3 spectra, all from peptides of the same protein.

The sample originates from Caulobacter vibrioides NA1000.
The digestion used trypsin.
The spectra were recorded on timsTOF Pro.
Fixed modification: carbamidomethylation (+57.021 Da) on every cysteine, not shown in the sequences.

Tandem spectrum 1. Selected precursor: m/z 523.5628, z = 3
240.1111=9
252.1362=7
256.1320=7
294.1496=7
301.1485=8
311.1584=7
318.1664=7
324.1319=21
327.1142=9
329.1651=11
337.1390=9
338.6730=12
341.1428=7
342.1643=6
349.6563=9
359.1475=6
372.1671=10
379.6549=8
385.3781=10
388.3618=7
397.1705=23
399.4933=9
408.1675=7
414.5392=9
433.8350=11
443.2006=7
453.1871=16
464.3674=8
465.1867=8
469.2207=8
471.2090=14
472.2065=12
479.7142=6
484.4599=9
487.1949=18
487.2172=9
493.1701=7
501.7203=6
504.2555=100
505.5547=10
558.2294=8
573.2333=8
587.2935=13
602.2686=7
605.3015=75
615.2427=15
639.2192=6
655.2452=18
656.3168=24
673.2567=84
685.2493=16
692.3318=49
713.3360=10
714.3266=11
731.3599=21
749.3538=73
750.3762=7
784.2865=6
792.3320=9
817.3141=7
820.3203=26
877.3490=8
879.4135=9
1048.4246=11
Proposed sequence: GEHFSDFGSTWNGK
Estimated probability: 99%
Fragment annotation:
240.1111=9 "none"
252.1362=7 "none"
256.1320=7 "none"
294.1496=7 "y5-H2O^2"
301.1485=8 "y3-NH3"
311.1584=7 "none"
318.1664=7 "none"
324.1319=21 "b3"
327.1142=9 "none"
329.1651=11 "none"
337.1390=9 "b6^2"
338.6730=12 "none"
341.1428=7 "none"
342.1643=6 "none"
349.6563=9 "none"
359.1475=6 "none"
372.1671=10 "HFS internal"
379.6549=8 "none"
385.3781=10 "none"
388.3618=7 "none"
397.1705=23 "none"
399.4933=9 "none"
408.1675=7 "none"
414.5392=9 "none"
433.8350=11 "none"
443.2006=7 "none"
453.1871=16 "b4-H2O"
464.3674=8 "none"
465.1867=8 "none"
469.2207=8 "none"
471.2090=14 "none"
472.2065=12 "none"
479.7142=6 "none"
484.4599=9 "none"
487.1949=18 "HFSD internal"
487.2172=9 "none"
493.1701=7 "none"
501.7203=6 "none"
504.2555=100 "y4"
505.5547=10 "none"
558.2294=8 "b5"
573.2333=8 "none"
587.2935=13 "y5-H2O"
602.2686=7 "none"
605.3015=75 "y5"
615.2427=15 "none"
639.2192=6 "none"
655.2452=18 "b6-H2O"
656.3168=24 "none"
673.2567=84 "b6"
685.2493=16 "none"
692.3318=49 "y6"
713.3360=10 "none"
714.3266=11 "none"
731.3599=21 "y7-H2O"
749.3538=73 "y7"
750.3762=7 "none"
784.2865=6 "none"
792.3320=9 "a7"
817.3141=7 "none"
820.3203=26 "b7"
877.3490=8 "b8"
879.4135=9 "y8-NH3"
1048.4246=11 "none"

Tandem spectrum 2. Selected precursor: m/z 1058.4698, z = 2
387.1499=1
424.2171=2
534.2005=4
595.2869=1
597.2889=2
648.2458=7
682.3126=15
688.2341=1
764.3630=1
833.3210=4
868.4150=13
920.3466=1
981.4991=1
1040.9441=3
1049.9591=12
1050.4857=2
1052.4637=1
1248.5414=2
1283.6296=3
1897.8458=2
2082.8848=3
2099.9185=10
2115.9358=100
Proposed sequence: MSWENGQSTNLSVSGNYNK
Estimated probability: 99%
Fragment annotation:
387.1499=1 "b3-H2O"
424.2171=2 "y3"
534.2005=4 "b4"
595.2869=1 "y5"
597.2889=2 "none"
648.2458=7 "b5"
682.3126=15 "y6"
688.2341=1 "b6-NH3"
764.3630=1 "y7-NH3"
833.3210=4 "b7"
868.4150=13 "y8"
920.3466=1 "b8"
981.4991=1 "y9"
1040.9441=3 "none"
1049.9591=12 "prec-NH3^2"
1050.4857=2 "none"
1052.4637=1 "none"
1248.5414=2 "b11"
1283.6296=3 "y12"
1897.8458=2 "y17"
2082.8848=3 "none"
2099.9185=10 "none"
2115.9358=100 "prec"

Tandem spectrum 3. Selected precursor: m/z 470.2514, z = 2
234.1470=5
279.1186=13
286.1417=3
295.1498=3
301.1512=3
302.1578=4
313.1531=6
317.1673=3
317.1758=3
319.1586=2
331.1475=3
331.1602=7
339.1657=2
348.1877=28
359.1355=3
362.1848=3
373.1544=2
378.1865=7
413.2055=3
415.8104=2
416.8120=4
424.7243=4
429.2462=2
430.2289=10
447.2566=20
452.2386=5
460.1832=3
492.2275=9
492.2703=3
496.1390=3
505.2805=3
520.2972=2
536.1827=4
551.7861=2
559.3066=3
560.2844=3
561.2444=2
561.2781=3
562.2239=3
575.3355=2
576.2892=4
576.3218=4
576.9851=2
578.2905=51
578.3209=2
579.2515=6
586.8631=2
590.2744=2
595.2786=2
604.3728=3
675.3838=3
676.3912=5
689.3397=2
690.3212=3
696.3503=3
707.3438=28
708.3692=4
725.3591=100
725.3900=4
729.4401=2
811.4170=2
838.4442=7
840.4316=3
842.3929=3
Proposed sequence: TLFMVNSK
Estimated probability: 99%
Fragment annotation:
234.1470=5 "y2"
279.1186=13 "none"
286.1417=3 "none"
295.1498=3 "none"
301.1512=3 "VNS internal"
302.1578=4 "none"
313.1531=6 "none"
317.1673=3 "none"
317.1758=3 "none"
319.1586=2 "none"
331.1475=3 "none"
331.1602=7 "y3-NH3"
339.1657=2 "none"
348.1877=28 "y3"
359.1355=3 "none"
362.1848=3 "none"
373.1544=2 "none"
378.1865=7 "FMV internal"
413.2055=3 "none"
415.8104=2 "none"
416.8120=4 "none"
424.7243=4 "none"
429.2462=2 "y4-H2O"
430.2289=10 "y4-NH3"
447.2566=20 "y4"
452.2386=5 "none"
460.1832=3 "none"
492.2275=9 "FMVN internal"
492.2703=3 "none"
496.1390=3 "none"
505.2805=3 "none"
520.2972=2 "none"
536.1827=4 "none"
551.7861=2 "none"
559.3066=3 "none"
560.2844=3 "y5-H2O"
561.2444=2 "none"
561.2781=3 "y5-NH3"
562.2239=3 "none"
575.3355=2 "none"
576.2892=4 "none"
576.3218=4 "none"
576.9851=2 "none"
578.2905=51 "y5"
578.3209=2 "none"
579.2515=6 "none"
586.8631=2 "none"
590.2744=2 "none"
595.2786=2 "none"
604.3728=3 "none"
675.3838=3 "none"
676.3912=5 "none"
689.3397=2 "b6-NH3"
690.3212=3 "none"
696.3503=3 "none"
707.3438=28 "y6-H2O"
708.3692=4 "none"
725.3591=100 "y6"
725.3900=4 "none"
729.4401=2 "none"
811.4170=2 "none"
838.4442=7 "y7"
840.4316=3 "none"
842.3929=3 "none"

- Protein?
  TonB-dependent outer membrane receptor (CCNA_01149, A0A0H3C8R7).

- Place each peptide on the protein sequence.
  TLFMVNSK (123-130), GEHFSDFGSTWNGK (562-575), MSWENGQSTNLSVSGNYNK (726-744).

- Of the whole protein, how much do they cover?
  41 of 878 residues; coverage 5%.